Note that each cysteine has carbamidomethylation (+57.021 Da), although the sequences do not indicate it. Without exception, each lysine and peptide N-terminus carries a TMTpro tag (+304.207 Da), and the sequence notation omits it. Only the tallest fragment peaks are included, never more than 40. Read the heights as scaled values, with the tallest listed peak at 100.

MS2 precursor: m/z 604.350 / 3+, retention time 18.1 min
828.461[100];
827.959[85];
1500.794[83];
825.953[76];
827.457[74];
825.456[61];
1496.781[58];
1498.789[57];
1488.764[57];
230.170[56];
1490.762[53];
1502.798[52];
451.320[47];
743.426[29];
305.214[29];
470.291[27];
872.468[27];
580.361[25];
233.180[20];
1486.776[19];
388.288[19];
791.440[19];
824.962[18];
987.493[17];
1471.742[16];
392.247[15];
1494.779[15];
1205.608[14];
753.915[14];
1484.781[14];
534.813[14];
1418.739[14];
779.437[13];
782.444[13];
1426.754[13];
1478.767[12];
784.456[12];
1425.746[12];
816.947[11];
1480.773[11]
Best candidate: SKDEYEK
P(correct): 0.99
Next best: -
Modifications: only the fixed ones; Calculated monoisotopic mass: 1810.0294 Da; Cleavages seen: 6 of 6; Taxon: Homo sapiens; Observed mass: 1810.028 Da
Explained peaks: y1+ at 451.320 | y2+ at 580.361 | y3+ at 743.426 | y4+ at 872.468 | y5+ at 987.493 | b1+ at 392.247 | b3++ at 470.291 | b4++ at 534.813 | tag ion at 305.214

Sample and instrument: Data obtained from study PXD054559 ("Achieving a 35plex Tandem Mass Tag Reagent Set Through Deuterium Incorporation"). Sample species: Homo sapiens. Sample conditions: material: cells. Proteolysis was carried out with trypsin. The peptide ions were fragmented by HCD.